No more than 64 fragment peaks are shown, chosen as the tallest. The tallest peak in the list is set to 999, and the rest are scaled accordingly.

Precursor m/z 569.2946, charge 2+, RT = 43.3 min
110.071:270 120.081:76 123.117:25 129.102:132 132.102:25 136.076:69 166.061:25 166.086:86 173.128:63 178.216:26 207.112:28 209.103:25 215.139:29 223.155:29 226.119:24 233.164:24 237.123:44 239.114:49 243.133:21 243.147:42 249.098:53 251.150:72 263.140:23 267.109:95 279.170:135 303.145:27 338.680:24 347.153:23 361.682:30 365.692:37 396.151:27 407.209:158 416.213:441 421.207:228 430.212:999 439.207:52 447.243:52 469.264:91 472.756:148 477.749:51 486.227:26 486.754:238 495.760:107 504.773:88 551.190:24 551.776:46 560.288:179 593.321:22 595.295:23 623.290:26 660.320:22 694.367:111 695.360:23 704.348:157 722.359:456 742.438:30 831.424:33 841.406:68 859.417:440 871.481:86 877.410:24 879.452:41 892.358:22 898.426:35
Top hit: EHERAVHLF - 0.99
Modified residues: none; Chemical formula: C51H76N16O14; Calculated monoisotopic mass: 1136.5727 Da; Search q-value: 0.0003; Protein: Endothelial lipase (LIPG, Q9Y5X9); Protein positions: 273-281; Protein's organism: Homo sapiens; Precursor neutral mass: 1136.575 Da
Labelled peaks:
ion	m/z
imm(H)	110.071
imm(F)	120.081
y1+	166.086
int. HL-CO	223.155
a2+	239.114
b2-H2O+	249.098
int. HL	251.150
b2+	267.109
y2+	279.170
b5-H2O++	303.145
b6++	361.682
b3+	396.151
b7-H2O++	421.207
b7++	430.212
b8-H2O++	477.749
b8++	486.754
y8++	504.773
precursor-H2O++	560.288
a5+	595.295
b5+	623.290
a6+	694.367
b6-H2O+	704.348
b6+	722.359
y6+	742.438
a7+	831.424
b7-H2O+	841.406
b7+	859.417
y7+	871.481

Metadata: Sample: Homo sapiens. Experimental condition: extract: HLA-I bound peptides (immunoprecipitation). Prep note: protease digestion skipped. Fragmentation was carried out by HCD, with Orbitrap Fusion Lumos as the instrument.